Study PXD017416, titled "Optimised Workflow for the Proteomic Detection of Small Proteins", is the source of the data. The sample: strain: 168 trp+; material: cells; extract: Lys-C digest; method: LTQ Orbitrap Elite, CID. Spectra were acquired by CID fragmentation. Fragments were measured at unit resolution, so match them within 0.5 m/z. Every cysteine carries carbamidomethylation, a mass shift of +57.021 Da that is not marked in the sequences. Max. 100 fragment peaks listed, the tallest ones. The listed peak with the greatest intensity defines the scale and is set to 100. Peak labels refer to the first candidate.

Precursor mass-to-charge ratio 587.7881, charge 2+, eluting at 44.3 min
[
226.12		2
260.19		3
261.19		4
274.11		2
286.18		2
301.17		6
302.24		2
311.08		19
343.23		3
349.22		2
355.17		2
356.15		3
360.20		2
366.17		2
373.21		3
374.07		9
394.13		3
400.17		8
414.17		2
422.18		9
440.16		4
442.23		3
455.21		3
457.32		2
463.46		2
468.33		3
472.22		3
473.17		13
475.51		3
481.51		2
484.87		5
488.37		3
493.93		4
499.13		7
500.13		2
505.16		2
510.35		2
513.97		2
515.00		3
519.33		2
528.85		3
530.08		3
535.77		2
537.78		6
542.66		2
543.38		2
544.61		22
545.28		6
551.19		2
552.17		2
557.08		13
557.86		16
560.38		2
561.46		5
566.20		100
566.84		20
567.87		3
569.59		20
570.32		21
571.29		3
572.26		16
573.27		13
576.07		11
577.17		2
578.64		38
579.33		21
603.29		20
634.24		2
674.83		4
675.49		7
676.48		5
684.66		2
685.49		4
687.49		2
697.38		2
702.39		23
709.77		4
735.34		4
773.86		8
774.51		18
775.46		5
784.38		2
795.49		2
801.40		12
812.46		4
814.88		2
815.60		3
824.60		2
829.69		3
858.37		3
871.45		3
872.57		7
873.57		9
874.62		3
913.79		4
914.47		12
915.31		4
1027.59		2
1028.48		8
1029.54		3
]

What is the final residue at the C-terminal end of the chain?
Lysine, symbol K.

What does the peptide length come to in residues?
Residues: 11.

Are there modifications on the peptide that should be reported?
Yes. The peptide carries the following: carbamylation on the N-terminus.

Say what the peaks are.
y(2) +NK (261.19), y(3) +V (360.20), y(4) +Q (488.37), y(5) +D (603.29), y(6) +V (702.39), y(7) +V (801.40), b(4) (374.07), b(5) +V (473.17), b(6) +V (572.26), b(9) +DQV (914.47), b(10) +N (1028.48), b(4)-H2O (356.15), b(5)-H2O (455.21), prec-H2O(2+) (578.64), b(9) iso1 (915.31), b(10) iso1 (1029.54)

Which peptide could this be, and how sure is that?
(carb)-GSGEVVDQVNK - fairly confident

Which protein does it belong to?
L-cystine-binding protein TcyA (tcyA, P42199), residues 233 to 243.

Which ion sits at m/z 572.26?
At m/z 572.26 the ion is b(6), which denotes the first 6 residues (GSGEVV), charge 1+.

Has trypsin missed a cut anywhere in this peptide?
No missed cleavages.

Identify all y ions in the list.
y2, y3, y4, y5, y6 and y7.